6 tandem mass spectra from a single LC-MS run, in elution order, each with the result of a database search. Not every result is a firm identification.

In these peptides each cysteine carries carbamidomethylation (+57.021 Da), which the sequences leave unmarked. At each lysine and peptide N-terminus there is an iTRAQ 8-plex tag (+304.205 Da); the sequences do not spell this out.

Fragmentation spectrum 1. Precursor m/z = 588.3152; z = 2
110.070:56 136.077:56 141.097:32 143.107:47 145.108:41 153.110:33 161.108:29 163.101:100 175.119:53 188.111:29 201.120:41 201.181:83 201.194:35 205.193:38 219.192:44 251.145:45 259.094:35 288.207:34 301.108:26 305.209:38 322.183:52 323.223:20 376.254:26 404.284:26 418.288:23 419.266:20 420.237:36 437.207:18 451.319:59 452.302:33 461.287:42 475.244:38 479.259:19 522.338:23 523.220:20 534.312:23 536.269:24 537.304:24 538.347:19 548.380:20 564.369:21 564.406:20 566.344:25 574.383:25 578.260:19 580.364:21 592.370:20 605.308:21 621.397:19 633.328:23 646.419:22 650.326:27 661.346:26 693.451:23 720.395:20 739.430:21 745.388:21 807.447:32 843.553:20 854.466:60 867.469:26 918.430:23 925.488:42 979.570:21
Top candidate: unidentified
Neutral mass: 1174.616 Da

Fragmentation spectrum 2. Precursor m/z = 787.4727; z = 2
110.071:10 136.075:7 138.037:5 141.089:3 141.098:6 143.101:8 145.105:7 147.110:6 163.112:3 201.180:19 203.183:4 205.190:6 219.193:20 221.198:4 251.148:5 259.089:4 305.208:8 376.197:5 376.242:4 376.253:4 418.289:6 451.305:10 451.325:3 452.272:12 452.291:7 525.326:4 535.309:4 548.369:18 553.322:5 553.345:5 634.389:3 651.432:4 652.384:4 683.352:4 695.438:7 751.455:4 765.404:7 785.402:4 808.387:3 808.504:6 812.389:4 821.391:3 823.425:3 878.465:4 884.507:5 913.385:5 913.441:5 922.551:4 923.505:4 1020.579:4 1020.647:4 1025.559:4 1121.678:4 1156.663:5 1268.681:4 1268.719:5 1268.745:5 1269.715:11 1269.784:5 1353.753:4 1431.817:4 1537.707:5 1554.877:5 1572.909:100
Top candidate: LSFVGDSLK
Match confidence: fair
Alternative assignments: FTPDIFPK isolated at M+1 (speculative)
Another sequence also explains some of the peaks.
Neutral mass: 1572.931 Da
Explained peaks for the first candidate:
110.071 10 ?
136.075 7 ?
138.037 5 ?
141.089 3 ?
141.098 6 ?
143.101 8 ?
145.105 7 ?
147.110 6 ?
163.112 3 ?
201.180 19 ?
203.183 4 ?
205.190 6 ?
219.193 20 ?
221.198 4 ?
251.148 5 ?
259.089 4 ?
305.208 8 ?
376.197 5 ?
376.242 4 ?
376.253 4 ?
418.289 6 b1
451.305 10 ?
451.325 3 y1
452.272 12 ?
452.291 7 ?
525.326 4 ?
535.309 4 y7++
548.369 18 ?
553.322 5 ?
553.345 5 ?
634.389 3 b3-H2O
651.432 4 y3
652.384 4 b3
683.352 4 ?
695.438 7 ?
751.455 4 b4
765.404 7 ?
785.402 4 ?
808.387 3 ?
808.504 6 ?
812.389 4 ?
821.391 3 ?
823.425 3 ?
878.465 4 ?
884.507 5 ?
913.385 5 ?
913.441 5 ?
922.551 4 y6
923.505 4 b6
1020.579 4 ?
1020.647 4 ?
1025.559 4 ?
1121.678 4 ?
1156.663 5 y8
1268.681 4 ?
1268.719 5 ?
1268.745 5 ?
1269.715 11 ?
1269.784 5 ?
1353.753 4 ?
1431.817 4 ?
1537.707 5 ?
1554.877 5 ?
1572.909 100 ?

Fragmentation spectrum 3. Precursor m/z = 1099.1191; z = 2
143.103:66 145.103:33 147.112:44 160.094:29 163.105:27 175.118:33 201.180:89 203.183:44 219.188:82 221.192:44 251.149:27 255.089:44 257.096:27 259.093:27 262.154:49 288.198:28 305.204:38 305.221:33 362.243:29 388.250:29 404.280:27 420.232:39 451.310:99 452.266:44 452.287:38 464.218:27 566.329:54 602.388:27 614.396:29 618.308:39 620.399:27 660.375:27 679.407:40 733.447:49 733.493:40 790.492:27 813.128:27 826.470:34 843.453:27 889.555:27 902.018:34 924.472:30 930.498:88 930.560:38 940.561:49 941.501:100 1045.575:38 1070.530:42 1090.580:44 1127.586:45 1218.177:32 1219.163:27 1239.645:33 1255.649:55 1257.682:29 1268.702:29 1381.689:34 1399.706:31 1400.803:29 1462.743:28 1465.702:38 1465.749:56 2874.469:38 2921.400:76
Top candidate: no reliable match
Neutral mass: 2196.224 Da

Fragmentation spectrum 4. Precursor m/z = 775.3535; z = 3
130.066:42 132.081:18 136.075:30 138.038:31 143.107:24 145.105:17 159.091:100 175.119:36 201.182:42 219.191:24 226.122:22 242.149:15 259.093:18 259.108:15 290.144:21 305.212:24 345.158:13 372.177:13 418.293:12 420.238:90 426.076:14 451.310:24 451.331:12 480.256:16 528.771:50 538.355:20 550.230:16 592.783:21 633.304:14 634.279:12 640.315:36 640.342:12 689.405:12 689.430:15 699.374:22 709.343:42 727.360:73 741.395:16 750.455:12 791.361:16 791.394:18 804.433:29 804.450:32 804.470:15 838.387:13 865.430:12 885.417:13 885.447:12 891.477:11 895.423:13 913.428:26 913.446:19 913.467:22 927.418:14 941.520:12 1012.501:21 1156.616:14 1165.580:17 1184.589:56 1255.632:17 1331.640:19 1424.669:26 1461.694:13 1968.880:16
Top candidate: unknown
Neutral mass: 2323.039 Da

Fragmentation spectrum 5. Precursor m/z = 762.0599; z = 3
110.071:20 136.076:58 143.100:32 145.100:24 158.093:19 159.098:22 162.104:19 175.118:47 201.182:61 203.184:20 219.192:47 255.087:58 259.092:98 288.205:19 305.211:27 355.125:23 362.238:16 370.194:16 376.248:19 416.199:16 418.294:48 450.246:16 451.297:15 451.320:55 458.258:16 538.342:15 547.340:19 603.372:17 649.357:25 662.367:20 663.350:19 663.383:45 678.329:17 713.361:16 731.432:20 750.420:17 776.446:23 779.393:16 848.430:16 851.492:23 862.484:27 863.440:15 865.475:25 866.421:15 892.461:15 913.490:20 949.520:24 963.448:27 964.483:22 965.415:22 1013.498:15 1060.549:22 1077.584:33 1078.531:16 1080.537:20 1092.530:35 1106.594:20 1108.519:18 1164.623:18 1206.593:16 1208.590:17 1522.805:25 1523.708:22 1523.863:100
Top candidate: no peptide assigned
Neutral mass: 2283.158 Da

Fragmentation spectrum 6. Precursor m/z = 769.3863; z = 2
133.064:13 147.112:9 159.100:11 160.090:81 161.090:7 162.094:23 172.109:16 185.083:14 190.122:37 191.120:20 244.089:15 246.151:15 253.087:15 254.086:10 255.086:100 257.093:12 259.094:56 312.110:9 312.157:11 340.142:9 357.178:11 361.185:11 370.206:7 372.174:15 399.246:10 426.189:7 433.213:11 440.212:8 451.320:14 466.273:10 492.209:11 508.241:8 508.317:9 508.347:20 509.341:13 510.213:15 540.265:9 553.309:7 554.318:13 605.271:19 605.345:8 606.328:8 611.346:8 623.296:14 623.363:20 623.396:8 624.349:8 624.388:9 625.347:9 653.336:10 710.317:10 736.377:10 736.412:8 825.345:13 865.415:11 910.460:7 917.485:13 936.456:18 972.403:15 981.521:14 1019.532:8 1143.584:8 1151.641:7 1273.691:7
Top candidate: unknown
Neutral mass: 1536.758 Da

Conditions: This sample is of Arachis hypogaea origin. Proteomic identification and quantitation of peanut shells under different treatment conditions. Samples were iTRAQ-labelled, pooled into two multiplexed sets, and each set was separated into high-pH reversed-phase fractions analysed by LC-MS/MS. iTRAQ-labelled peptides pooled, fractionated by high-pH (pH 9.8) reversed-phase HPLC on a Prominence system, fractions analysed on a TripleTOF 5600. The proteins were cleaved with trypsin. The spectra were recorded on TripleTOF 5600.